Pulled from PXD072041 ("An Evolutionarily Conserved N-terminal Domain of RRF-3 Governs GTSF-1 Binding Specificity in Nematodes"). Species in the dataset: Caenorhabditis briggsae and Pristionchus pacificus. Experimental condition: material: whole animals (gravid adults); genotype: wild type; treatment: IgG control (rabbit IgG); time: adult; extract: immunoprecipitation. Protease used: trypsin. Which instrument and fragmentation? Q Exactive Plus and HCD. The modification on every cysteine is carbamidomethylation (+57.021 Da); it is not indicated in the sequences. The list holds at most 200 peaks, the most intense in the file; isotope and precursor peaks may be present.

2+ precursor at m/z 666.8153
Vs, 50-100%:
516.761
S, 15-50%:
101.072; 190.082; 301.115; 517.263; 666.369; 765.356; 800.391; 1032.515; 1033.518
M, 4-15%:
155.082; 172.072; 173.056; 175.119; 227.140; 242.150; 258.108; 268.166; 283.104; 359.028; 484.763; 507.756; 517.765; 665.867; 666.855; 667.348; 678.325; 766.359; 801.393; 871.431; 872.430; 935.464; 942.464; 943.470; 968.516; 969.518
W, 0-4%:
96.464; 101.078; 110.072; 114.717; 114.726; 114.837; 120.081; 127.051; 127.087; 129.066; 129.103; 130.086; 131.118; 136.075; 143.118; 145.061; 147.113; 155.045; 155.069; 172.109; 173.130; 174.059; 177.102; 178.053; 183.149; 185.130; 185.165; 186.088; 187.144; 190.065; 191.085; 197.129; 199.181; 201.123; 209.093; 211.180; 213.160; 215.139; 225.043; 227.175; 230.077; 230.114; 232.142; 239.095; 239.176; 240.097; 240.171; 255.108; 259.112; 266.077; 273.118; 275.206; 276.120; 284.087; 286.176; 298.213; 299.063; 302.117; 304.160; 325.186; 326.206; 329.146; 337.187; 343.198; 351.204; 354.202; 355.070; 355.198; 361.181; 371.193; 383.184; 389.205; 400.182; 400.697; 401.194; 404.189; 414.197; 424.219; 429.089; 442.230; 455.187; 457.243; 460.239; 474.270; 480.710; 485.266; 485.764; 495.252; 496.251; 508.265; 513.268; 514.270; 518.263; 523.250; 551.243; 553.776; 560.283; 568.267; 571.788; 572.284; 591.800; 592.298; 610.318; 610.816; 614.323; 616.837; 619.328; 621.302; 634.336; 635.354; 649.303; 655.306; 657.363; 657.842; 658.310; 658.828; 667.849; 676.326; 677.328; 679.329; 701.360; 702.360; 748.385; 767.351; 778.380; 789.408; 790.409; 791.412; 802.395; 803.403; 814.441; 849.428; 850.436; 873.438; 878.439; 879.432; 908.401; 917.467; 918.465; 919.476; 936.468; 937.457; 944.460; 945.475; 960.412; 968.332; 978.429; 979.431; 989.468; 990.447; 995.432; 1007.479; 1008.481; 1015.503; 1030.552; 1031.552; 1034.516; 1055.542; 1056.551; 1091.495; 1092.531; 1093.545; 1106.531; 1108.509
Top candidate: DGQPGLSGM[Oxidation]LGER
Reliability: 99%
Modified residues: oxidation on M9
Chemical formula: C53H89N17O21S
Calculated monoisotopic mass: 1331.6140 Da
Explained intensity: 57%
Backbone bonds with an ion: 11 of 12
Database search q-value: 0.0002
Organism: Pristionchus pacificus
Observed mass: 1331.616 Da
Order not shown by the fragments: D1-G2
Labelled peaks: 101.072 (imm(Q)), 127.087 (PG-CO internal), 145.061 (a2), 155.045 (b2-H2O), 155.082 (PG internal), 173.056 (b2), 173.130 (LS-CO internal), 174.059 (b2 M+1), 175.119 (y1), 186.088 (GQ internal), 201.123 (LS internal), 268.166 (PGL internal), 273.118 (a3), 283.104 (b3-H2O), 284.087 (b3-NH3), 301.115 (b3), 302.117 (b3 M+1), 304.160 (y2), 355.198 (PGLS internal), 361.181 (y3), 383.184 (y7(2+)), 455.187 (b5), 457.243 (y4-NH3), 474.270 (y4), 484.763 (y10-CH4SO(2+)), 485.266 (y10-CH4SO(2+) M+1), 485.764 (y10-CH4SO(2+) M+2), 507.756 (y10-H2O(2+)), 516.761 (y10(2+)), 517.263 (y10(2+) M+1), 517.765 (y10(2+) M+2), 518.263 (y10(2+) M+3), 551.243 (b6-NH3), 571.788 (y11-H2O(2+)), 572.284 (y11-H2O(2+) M+1), 614.323 (y6-CH4SO), 621.302 (y5), 655.306 (b7), 678.325 (y6), 679.329 (y6 M+1), 701.360 (y7-CH4SO), 702.360 (y7-CH4SO M+1), 765.356 (y7), 766.359 (y7 M+1), 814.441 (y8-CH4SO), 878.439 (y8), 935.464 (y9), 936.468 (y9 M+1), 968.516 (y10-CH4SO), 969.518 (y10-CH4SO M+1), 1032.515 (y10), 1033.518 (y10 M+1), 1034.516 (y10 M+2)